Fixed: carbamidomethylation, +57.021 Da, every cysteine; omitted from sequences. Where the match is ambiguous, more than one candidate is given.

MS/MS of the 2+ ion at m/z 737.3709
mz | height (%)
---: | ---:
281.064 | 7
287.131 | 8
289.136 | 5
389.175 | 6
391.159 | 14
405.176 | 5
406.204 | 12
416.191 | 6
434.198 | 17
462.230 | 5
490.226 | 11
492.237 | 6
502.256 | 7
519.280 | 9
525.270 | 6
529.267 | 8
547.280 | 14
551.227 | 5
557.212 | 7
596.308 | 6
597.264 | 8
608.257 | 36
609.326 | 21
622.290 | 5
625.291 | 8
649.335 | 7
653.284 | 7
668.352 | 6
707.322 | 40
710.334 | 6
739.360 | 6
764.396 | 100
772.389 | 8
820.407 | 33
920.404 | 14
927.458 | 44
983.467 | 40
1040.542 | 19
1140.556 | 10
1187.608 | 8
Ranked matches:
#1 SAQFLYPAAQLQH	99%
Modifications: none
Calculated monoisotopic mass: 1472.7412 Da
Observed mass: 1472.727 Da
Cleavage: one end was not made by the enzyme
Interpreted peaks:
m/z 525.270: y4
m/z 596.308: y5
m/z 764.396: y7
m/z 927.458: y8
m/z 1040.542: y9
m/z 1187.608: y10
m/z 287.131: b3
m/z 434.198: b4
m/z 547.280: b5
m/z 416.191: b4-H2O
m/z 529.267: b5-H2O
m/z 406.204: a4
m/z 609.326: internal-PAAQLQ

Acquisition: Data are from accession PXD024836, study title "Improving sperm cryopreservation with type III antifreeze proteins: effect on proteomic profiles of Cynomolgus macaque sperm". Recorded for this sample: organism: Macaca fascicularis; material: sperm. Digestion protease: trypsin. The mass spectrometer used for acquisition was timsTOF Pro.